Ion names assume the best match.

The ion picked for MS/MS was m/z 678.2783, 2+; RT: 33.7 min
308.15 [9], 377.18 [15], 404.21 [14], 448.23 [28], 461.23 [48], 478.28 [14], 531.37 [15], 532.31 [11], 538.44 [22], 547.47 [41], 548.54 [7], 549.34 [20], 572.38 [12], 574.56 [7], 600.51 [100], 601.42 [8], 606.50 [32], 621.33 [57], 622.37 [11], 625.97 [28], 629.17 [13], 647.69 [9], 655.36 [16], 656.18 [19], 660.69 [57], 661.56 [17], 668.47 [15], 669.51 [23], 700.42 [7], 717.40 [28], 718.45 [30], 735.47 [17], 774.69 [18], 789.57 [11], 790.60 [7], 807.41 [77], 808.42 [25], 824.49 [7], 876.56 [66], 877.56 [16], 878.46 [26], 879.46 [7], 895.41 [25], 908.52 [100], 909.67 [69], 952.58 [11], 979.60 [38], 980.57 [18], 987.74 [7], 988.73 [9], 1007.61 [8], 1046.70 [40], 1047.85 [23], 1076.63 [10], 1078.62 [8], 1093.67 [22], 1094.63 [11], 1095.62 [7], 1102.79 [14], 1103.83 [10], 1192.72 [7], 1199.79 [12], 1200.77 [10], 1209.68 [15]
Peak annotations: y4+ at 461.23; y5+ at 621.33; y6+ at 807.41; y7+ at 908.52; y8+ at 979.60; y9+ at 1093.67; y9++ at 547.47; b3+ at 377.18; b4+ at 448.23; b5+ at 549.34; b6+ at 735.47; b7+ at 895.41; b8+ at 952.58; b5-H2O+ at 531.37; b6-H2O+ at 717.40; b7-NH3+ at 878.46; y3+ or y6++ at 404.21; prec-H2O++ at 669.51; y5+ iso1 at 622.37; y6+ iso1 at 808.42; b7-NH3+ iso1 at 879.46; y7+ iso1 at 909.67; y8+ iso1 at 980.57; y9+ iso1 at 1094.63
Shortlist:
* DFNATWC[Carbamidomethyl]GPC[Carbamidomethyl]K, 0.99
PTMs: carbamidomethylation on C7 and carbamidomethylation on C10 | Molecular formula: C58H82N16O18S2 | Calculated mass: 1354.5434 Da | Mass error: -1.0 ppm | Bond coverage: 7 of 10 | Protein: Thioredoxin (trxA, A0AAE2EII2) | Protein positions: 25-35 | Peptide ends: one end was not made by the enzyme | Order not shown by the fragments: D1-F2, P9-K11

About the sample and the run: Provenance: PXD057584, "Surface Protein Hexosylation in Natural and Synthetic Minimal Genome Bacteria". Species in the dataset: Mycoplasmoides genitalium G37 and Mycoplasma mycoides subsp. capri str. GM12. The peptides come from proteins digested with trypsin. Which instrument? LTQ Orbitrap Velos Pro. Expect fragment mass errors of up to 0.5 m/z.